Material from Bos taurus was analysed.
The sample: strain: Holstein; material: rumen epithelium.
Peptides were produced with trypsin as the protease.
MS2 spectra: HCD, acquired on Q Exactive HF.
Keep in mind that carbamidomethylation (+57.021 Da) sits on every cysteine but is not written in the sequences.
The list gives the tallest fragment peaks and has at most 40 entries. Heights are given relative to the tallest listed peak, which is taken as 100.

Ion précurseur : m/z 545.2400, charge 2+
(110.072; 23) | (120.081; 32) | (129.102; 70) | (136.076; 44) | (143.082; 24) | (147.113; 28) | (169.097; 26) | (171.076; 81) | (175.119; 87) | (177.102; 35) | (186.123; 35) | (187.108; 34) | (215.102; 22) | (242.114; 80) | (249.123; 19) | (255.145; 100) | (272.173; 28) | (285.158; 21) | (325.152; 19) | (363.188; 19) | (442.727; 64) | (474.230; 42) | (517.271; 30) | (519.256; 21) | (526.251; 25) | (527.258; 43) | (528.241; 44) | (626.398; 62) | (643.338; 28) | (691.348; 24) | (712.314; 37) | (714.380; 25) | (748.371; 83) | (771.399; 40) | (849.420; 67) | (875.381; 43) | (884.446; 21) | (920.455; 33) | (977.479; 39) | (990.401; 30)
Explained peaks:
| m/z | ion |
|---|---|
| 147.11 | y1 +K |
| 363.19 | y3 +TD |
| 526.25 | y4 +Y |
| 712.31 | y6 +GE |
| 875.38 | y7 +Y |
| 990.40 | y8 +D |
| 215.10 | b2 +VD |
| 129.10 | y1-H2O |
| 187.11 | a2 |
| 136.08 | Y immonium |
Top hit: VDYGEYTDK
P(correct): 99%
Also possible: nothing close
PTMs: none
Monoisotopic mass: 1088.4662 Da
Precursor mass error: -0.7 ppm
Bonds covered: 6 of 8
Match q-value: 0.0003
Protein: Single-stranded DNA-binding protein, mitochondrial (SSBP1, Q32PB0)
Residues: 114-122
Organism: Bos taurus
Observed mass: 1088.465 Da
Stretches of unproven order: G4-E5, T7-D8